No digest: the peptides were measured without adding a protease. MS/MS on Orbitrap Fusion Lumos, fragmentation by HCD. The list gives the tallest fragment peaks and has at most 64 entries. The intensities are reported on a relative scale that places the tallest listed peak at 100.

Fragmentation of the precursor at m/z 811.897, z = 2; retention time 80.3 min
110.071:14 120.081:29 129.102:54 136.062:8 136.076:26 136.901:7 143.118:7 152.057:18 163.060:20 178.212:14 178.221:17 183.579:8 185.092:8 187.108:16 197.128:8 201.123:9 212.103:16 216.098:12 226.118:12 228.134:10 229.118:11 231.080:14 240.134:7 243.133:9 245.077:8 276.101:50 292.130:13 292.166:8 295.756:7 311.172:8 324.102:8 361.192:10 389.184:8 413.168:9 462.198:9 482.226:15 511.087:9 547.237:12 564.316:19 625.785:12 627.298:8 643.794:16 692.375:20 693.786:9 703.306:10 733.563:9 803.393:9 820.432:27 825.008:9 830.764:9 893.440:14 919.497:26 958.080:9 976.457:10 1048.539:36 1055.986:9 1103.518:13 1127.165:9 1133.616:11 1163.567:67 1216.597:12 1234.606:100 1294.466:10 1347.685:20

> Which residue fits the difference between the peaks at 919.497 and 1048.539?
The spacing comes out at 129.042. That corresponds to glutamate (E), residue mass 129.043.

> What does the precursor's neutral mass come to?
First m/z − 1.00728, then × 2: 1621.779 Da.

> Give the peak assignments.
{"564.316": "y4", "692.375": "y5", "820.432": "y6", "919.497": "y7", "1048.539": "y8", "1163.567": "y9", "1234.606": "y10", "1347.685": "y11", "276.101": "b3", "389.184": "b4", "243.133": "y2-H2O", "1216.597": "y10-H2O", "361.192": "a4", "201.123": "EV-CO internal", "228.134": "VQ internal", "229.118": "EV internal", "245.077": "DE internal", "120.081": "imm F"}

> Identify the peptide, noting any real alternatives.
SGMIADEVQQRFEL
Reliability: very strong

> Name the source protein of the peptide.
L-2-hydroxyglutarate dehydrogenase, mitochondrial (L2HGDH, Q9H9P8), residues 450 to 463.